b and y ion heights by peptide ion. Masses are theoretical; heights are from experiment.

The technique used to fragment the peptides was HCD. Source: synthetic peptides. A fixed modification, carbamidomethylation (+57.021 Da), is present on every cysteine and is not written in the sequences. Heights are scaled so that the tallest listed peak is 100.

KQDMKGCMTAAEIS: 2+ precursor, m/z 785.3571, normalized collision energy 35
106.050 31 y1
219.134 100 y2
257.161 34 b2
372.188 73 b3
424.691 17 b7^2+
503.228 80 b4
540.735 34 b9^2+
576.254 90 b10^2+
611.773 90 b11^2+
631.323 66 b5
676.294 84 b12^2+
688.345 29 b6
732.836 13 b13^2+
848.375 48 b7
979.416 42 b8
1080.464 37 b9
1151.501 41 b10
1222.538 43 b11
1351.580 54 b12

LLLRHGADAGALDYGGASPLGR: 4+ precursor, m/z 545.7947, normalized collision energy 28
175.119 1 y1
221.642 13 y4^2+
227.175 2 b2
232.140 3 y2
265.158 10 y5^2+
345.224 4 y3
357.698 1 y8^2+
396.900 1 b12^3+
435.242 2 b13^3+
438.756 2 b8^2+
442.277 42 y4
474.275 2 b9^2+
489.597 1 b14^3+
496.361 1 b4
502.785 11 b10^2+
508.604 4 b15^3+
527.611 2 b16^3+
529.309 30 y5
538.304 35 b11^2+
580.301 2 b18^3+
594.846 11 b12^2+
600.346 7 y6
633.419 2 b5
652.359 100 b13^2+
657.368 15 y7
689.696 1 y21^3+
714.389 24 y8
733.891 5 b14^2+
761.478 2 b7
762.402 10 b15^2+
790.913 26 b16^2+
826.431 8 b17^2+
869.947 1 b18^2+
876.505 3 b8
877.453 2 y9
947.542 1 b9
1075.601 2 b11
1303.712 1 b13

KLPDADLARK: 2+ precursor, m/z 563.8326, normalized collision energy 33
147.113 1 y1
242.186 8 b2
303.214 1 y2
337.203 1 y6^2+
374.251 3 y3
394.717 1 y7^2+
443.243 52 y8^2+
454.266 1 b4
487.335 13 y4
490.780 1 b9^2+
499.785 7 y9^2+
602.362 5 y5
673.399 27 y6
788.426 17 y7
885.479 100 y8
998.563 8 y9

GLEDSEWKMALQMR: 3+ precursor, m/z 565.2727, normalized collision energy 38
171.113 32 b2
175.119 31 y1
300.155 2 b3
306.159 8 y2
434.218 18 y3
439.241 10 y7^2+
532.281 7 y8^2+
547.302 31 y4
618.339 53 y5
640.318 7 y10^2+
697.831 6 y11^2+
749.380 100 y6
762.353 11 y12^2+
877.475 59 y7
1063.554 24 y8
1192.597 4 y9
1279.629 4 y10

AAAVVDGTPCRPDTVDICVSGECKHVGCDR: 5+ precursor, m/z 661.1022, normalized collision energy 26
143.081 39 b2
175.119 9 y1
214.119 80 b3
313.187 52 b4
372.166 3 y6^2+
412.255 10 b5
435.521 4 y11^3+
468.543 3 y12^3+
507.198 9 y4
516.229 4 y8^2+
521.887 10 y13^3+
527.282 3 b6
559.582 9 y14^3+
597.924 6 y15^3+
606.266 7 y5
609.261 17 y10^2+
652.777 64 y11^2+
685.352 4 b8
702.311 42 y12^2+
735.323 3 y19^3+
743.325 9 y6
782.327 50 y13^2+
813.383 6 b16^2+
838.869 12 y14^2+
840.700 5 y21^3+
873.051 100 y22^3+
896.382 17 y15^2+
906.733 4 y23^3+
925.740 36 y24^3+
942.435 4 b10
964.083 47 y25^3+
996.440 3 y17^2+
997.105 17 y26^3+